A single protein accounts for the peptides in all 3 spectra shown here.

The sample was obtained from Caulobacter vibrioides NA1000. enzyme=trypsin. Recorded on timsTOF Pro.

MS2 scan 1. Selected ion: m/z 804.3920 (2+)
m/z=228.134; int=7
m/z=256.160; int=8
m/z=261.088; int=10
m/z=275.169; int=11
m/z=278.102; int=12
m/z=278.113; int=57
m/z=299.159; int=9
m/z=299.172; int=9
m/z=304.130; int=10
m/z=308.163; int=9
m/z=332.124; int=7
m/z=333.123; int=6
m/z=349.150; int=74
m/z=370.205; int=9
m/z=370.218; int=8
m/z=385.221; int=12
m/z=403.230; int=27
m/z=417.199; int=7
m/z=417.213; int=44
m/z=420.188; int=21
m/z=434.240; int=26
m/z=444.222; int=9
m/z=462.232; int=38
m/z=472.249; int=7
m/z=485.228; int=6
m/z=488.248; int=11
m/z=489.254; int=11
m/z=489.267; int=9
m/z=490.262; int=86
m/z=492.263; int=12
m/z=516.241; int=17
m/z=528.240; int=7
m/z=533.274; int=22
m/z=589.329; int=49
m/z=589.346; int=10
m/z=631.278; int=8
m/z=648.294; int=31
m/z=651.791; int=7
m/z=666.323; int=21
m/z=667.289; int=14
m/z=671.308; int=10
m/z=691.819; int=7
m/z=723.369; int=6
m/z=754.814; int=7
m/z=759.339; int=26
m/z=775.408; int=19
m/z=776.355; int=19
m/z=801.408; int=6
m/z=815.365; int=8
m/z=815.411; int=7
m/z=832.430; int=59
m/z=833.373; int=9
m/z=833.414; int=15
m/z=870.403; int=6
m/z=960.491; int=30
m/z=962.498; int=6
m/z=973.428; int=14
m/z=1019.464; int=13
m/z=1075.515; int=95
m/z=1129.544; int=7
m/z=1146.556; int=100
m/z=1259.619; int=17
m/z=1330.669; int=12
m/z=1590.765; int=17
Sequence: YNALADQGWVSQQK
Reliability: high
Peaks accounted for: 261.088 (b(2)-NH3); 275.169 (y(2)); 278.113 (b(2)); 299.172 (internal-NAL); 332.124 (b(3)-NH3); 349.150 (b(3)); 370.205 (internal-NALA); 385.221 (y(3)-H2O); 403.230 (y(3)); 434.240 (a(4)); 444.222 (b(4)-H2O); 462.232 (b(4)); 472.249 (y(4)-H2O); 490.262 (y(4)); 516.241 (b(5)-NH3); 533.274 (b(5)); 589.329 (y(5)); 631.278 (b(6)-NH3); 648.294 (b(6)); 759.339 (b(7)-NH3); 775.408 (y(6)); 776.355 (b(7)); 815.365 (b(8)-H2O); 815.411 (y(7)-NH3); 832.430 (y(7)); 833.373 (b(8)); 960.491 (y(8)); 1019.464 (b(9)); 1075.515 (y(9)); 1129.544 (y(10)-NH3); 1146.556 (y(10)); 1259.619 (y(11)); 1330.669 (y(12))

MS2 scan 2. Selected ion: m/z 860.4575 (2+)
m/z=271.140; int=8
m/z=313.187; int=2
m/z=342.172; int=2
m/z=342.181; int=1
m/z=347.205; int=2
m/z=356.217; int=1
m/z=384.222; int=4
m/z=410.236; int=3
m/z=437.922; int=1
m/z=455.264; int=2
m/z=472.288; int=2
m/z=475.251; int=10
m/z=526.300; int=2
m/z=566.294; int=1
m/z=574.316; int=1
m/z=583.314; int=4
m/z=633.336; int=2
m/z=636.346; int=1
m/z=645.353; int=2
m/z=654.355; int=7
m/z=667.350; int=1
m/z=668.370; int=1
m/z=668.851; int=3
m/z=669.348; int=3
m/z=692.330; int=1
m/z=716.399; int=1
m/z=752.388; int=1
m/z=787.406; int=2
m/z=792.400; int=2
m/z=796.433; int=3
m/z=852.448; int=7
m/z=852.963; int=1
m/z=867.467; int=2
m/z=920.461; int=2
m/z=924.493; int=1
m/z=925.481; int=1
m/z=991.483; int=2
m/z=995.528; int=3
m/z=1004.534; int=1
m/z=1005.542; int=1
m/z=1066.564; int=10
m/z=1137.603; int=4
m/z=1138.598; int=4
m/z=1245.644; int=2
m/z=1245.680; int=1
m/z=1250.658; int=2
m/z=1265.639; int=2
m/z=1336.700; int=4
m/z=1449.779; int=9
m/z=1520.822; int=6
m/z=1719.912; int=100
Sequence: AQAIAQAAAAHAAVEQAK
Reliability: high
Peaks accounted for: 271.140 (b(3)); 313.187 (internal-QAI); 384.222 (b(4)); 455.264 (b(5)); 475.251 (y(4)); 566.294 (b(6)-NH3); 574.316 (y(5)); 583.314 (b(6)); 633.336 (y(13)++); 636.346 (b(7)-H2O); 645.353 (y(6)); 654.355 (b(7)); 668.851 (y(14)++); 669.348 (y(14)++ isotope); 716.399 (y(7)); 752.388 (y(16)-NH3++); 787.406 (b(17)++); 796.433 (b(9)); 867.467 (b(10)); 924.493 (y(9)); 995.528 (y(10)); 1004.534 (b(11)); 1005.542 (b(11) isotope); 1066.564 (y(11)); 1137.603 (y(12)); 1138.598 (y(12) isotope); 1245.680 (b(14)); 1265.639 (y(13)); 1336.700 (y(14)); 1449.779 (y(15)); 1520.822 (y(16)); 1719.912 (prec)

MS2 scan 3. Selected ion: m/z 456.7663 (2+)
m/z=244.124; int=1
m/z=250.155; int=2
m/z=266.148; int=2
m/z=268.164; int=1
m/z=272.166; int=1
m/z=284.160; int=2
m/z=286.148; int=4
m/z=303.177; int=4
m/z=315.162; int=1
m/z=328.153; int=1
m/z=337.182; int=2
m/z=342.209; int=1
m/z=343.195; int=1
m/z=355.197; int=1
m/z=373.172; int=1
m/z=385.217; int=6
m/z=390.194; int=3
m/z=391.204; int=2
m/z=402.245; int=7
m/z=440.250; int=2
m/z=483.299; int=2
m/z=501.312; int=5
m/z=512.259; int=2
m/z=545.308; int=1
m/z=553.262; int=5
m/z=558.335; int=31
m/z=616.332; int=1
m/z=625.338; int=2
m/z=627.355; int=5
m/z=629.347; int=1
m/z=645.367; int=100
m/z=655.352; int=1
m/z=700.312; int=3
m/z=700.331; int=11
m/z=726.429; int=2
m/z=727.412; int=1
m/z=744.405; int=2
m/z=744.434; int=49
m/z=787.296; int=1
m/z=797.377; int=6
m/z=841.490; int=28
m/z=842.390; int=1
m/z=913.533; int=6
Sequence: APVSGVVGAR
Reliability: high
Peaks accounted for: 250.155 (b(3)-H2O); 266.148 (internal-PVS-H2O); 268.164 (b(3)); 284.160 (internal-PVS); 286.148 (y(3)-NH3); 303.177 (y(3)); 343.195 (internal-VSGV); 355.197 (b(4)); 385.217 (y(4)-NH3); 402.245 (y(4)); 440.250 (internal-PVSGV); 501.312 (y(5)); 558.335 (y(6)); 627.355 (y(7)-H2O); 645.367 (y(7)); 726.429 (y(8)-H2O); 727.412 (y(8)-NH3); 744.434 (y(8)); 841.490 (y(9))
Apparently also in the isolation window: GGPFYNEK [z=2] - 390.194 (y(3)); 553.262 (y(4)); 700.331 (y(5)); 797.377 (y(6))

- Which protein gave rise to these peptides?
  Multidrug resistance protein A, efflux pump (CCNA_03830, A0A0H3CCL9).

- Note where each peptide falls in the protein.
  YNALADQGWVSQQK (142-155), AQAIAQAAAAHAAVEQAK (192-209), APVSGVVGAR (219-228).

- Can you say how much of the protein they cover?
  11% of the sequence (42 out of 369 residues).